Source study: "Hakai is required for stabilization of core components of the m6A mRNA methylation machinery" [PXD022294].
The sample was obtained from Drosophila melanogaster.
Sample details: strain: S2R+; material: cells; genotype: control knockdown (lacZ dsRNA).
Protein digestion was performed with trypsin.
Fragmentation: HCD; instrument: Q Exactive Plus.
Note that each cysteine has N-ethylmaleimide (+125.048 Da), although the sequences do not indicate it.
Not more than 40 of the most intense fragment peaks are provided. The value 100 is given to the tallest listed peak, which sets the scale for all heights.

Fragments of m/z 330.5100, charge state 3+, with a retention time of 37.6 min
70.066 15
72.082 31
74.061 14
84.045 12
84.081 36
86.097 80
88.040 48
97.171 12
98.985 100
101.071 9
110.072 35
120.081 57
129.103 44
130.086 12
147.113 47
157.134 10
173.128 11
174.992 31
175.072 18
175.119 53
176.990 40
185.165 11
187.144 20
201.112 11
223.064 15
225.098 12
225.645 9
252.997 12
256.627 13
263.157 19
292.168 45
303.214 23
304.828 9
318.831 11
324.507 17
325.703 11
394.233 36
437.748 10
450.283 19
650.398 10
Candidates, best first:
1. DSHSLFKR (99%)
PTMs: none | Molecular formula: C43H68N14O13 | Theoretical neutral mass: 988.5090 Da | Error: -0.9 ppm | Matched intensity: 52% | Backbone bonds with an ion: 6 of 7 | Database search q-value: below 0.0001 | Observed mass: 988.508 Da | Stretches of unproven order: S4-L5
Labelled peaks:
175.119: y1
303.214: y2
450.283: y3
225.645: y3²⁺
650.398: y5
325.703: y5²⁺
394.233: y6²⁺
263.157: y6³⁺
437.748: y7²⁺
292.168: y7³⁺
88.040: a1
175.072: a2
324.507: prec-H2O³⁺
225.098: int SH
84.081: immonium K-NH3
86.097: immonium L/I
110.072: immonium H
120.081: immonium F